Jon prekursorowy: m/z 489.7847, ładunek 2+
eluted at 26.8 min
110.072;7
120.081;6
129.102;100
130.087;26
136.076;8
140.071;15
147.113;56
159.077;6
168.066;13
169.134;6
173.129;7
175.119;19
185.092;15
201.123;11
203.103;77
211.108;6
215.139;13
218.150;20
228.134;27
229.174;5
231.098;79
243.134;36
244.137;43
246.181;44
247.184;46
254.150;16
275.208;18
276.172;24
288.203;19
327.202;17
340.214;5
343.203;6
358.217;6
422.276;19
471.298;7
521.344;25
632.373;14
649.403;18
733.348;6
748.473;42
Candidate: TEVQVFKK - 99%
PTMs: none
Elemental formula: C45H75N11O13
Theoretical neutral mass: 977.5546 Da
Share of listed intensity explained: 59%
Bonds covered: 6 of 7
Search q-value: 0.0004
From protein: Exocyst complex component 2 (EXOC2, Q96KP1)
Location: 316-323
Neutral mass: 977.555 Da
Peak assignments:
110.072;7 ?
120.081;6 immonium F
129.102;100 y1-H2O
130.087;26 y1-NH3
136.076;8 ?
140.071;15 ?
147.113;56 y1
159.077;6 ?
168.066;13 ?
169.134;6 ?
173.129;7 ?
175.119;19 ?
185.092;15 ?
201.123;11 ?
203.103;77 a2
211.108;6 ?
215.139;13 ?
218.150;20 ?
228.134;27 int VQ
229.174;5 ?
231.098;79 b2
243.134;36 ?
244.137;43 ?
246.181;44 ?
247.184;46 ?
254.150;16 ?
275.208;18 y2
276.172;24 int FK
288.203;19 ?
327.202;17 int VQV
340.214;5 ?
343.203;6 ?
358.217;6 ?
422.276;19 y3
471.298;7 ?
521.344;25 y4
632.373;14 y5-NH3
649.403;18 y5
733.348;6 ?
748.473;42 y6

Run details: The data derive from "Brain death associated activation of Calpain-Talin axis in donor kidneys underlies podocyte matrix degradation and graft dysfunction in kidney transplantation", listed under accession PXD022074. Material from Homo sapiens was analysed. Sample conditions: run type: fraction series; material: kidney cortex biopsy, pooled; fraction: gel slice 07. enzyme=trypsin. The instrument used was Q Exactive HF.